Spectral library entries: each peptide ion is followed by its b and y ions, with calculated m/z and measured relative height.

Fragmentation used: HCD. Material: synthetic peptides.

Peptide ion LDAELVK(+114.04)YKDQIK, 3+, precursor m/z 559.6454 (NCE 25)
147.113 3 y1
229.118 29 b2
260.197 1 y2
300.155 5 b3
388.255 2 y3
429.198 5 b4
503.282 2 y4
518.793 8 y7^2
542.282 2 b5
568.327 17 y8^2
624.869 28 y9^2
631.377 1 y5
689.390 21 y10^2
724.909 100 y11^2
782.422 87 y12^2
794.441 4 y6
1036.579 4 y7
1135.647 2 y8

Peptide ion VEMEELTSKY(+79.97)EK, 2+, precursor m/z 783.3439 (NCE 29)
147.113 15 y1
229.118 49 b2
360.159 12 b3
489.201 9 b4
519.185 20 y3
539.247 4 y8^2
603.768 9 y9^2
618.244 12 b5
647.280 9 y4
669.288 100 y10^2
731.328 4 b6
733.810 31 y11^2
734.312 41 y5
835.360 45 y6
948.444 34 y7
1077.486 25 y8
1206.529 24 y9
1337.569 27 y10
1419.575 11 b11

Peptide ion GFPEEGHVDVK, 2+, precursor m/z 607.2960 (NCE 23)
147.113 1 y1
205.097 3 b2
246.181 11 y2
361.208 1 y3
505.251 100 y9^2
560.235 1 b5
654.357 3 y6
783.400 3 y7
853.384 1 b8
912.442 2 y8
968.411 9 b9
1009.495 12 y9
1067.479 1 b10